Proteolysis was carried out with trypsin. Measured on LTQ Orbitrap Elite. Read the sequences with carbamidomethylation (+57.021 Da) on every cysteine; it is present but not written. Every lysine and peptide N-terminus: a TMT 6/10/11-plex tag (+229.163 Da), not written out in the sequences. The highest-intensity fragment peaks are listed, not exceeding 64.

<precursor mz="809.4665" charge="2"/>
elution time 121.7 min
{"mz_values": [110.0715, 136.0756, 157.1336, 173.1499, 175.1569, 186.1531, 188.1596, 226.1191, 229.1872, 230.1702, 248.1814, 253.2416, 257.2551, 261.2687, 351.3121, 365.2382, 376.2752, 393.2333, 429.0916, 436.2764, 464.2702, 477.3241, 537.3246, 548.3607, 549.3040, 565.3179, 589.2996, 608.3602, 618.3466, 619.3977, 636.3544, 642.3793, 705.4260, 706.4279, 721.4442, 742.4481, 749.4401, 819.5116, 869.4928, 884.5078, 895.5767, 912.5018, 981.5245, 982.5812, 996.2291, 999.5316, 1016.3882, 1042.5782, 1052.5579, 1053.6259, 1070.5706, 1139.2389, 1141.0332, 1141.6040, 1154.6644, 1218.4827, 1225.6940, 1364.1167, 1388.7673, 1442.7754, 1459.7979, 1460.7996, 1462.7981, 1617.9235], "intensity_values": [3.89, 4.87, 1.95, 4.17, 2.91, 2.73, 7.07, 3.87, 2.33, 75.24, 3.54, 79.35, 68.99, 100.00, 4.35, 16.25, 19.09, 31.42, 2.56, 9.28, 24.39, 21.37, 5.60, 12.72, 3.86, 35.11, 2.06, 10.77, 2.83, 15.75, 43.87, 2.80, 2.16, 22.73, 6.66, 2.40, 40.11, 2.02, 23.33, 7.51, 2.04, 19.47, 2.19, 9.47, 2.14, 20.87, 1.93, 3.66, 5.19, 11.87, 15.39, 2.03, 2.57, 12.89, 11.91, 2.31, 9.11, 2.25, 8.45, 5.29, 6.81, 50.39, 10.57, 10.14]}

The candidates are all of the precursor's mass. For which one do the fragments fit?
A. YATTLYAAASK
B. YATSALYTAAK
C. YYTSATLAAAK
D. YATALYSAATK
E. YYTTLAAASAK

Candidate D.

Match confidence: almost certain, 99%
Fragment assignments:
ion	m/z
y1	376.2752
y2	477.3241
y3	548.3607
y4	619.3977
y5	706.4279
y6	869.4928
y7	982.5812
y9	1154.6644
y10	1225.6940
b1	393.2333
b2	464.2702
b3	565.3179
b4	636.3544
b5	749.4401
b6	912.5018
b7	999.5316
b8	1070.5706
b9	1141.6040
b4-H2O	618.3466
b7-H2O	981.5245
b8-H2O	1052.5579
a1	365.2382
a2	436.2764
a3	537.3246
a4	608.3602
a5	721.4442
a6	884.5078
a8	1042.5782
p	1617.9235
imm Y	136.0756
intact tag	230.1702